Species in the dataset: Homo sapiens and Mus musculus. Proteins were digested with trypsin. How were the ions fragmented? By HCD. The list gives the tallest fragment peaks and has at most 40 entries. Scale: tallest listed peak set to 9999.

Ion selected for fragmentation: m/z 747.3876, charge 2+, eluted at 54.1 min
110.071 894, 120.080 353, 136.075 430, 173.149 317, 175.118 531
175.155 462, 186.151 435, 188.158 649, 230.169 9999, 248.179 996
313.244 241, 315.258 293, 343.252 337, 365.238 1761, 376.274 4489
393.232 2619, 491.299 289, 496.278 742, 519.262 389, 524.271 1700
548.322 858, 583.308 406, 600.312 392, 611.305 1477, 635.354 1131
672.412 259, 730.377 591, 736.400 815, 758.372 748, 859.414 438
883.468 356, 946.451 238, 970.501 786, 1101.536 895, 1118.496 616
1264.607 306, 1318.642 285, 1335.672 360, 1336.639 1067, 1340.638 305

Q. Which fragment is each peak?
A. 376.274 = y1 +K[TMT6plex]; 491.299 = y2 +D; 548.322 = y3 +G; 635.354 = y4 +S; 736.400 = y5 +T; 883.468 = y6 +F; 970.501 = y7 +S; 1101.536 = y8 +M; 393.232 = b1 +[TMT6plex]-Y; 524.271 = b2 +M; 611.305 = b3 +S; 758.372 = b4 +F; 859.414 = b5 +T; 946.451 = b6 +S; 1118.496 = b8 +GD; 365.238 = a1; 496.278 = a2; 583.308 = a3; 730.377 = a4; 120.080 = Imm-F; 136.075 = Imm-Y; 230.169 = cleaved tag

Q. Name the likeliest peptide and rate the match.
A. [TMT6plex]-YMSFTSGDK[TMT6plex] (confidence 0.99)

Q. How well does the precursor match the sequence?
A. The error is -2.1 ppm relative to the theoretical m/z of 747.3892.

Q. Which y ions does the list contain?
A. y1, y2, y3, y4, y5, y6, y7 and y8.

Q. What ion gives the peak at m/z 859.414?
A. Peak at m/z 859.414, assigned b5: the first 5 residues (YMSFT), charge 1+.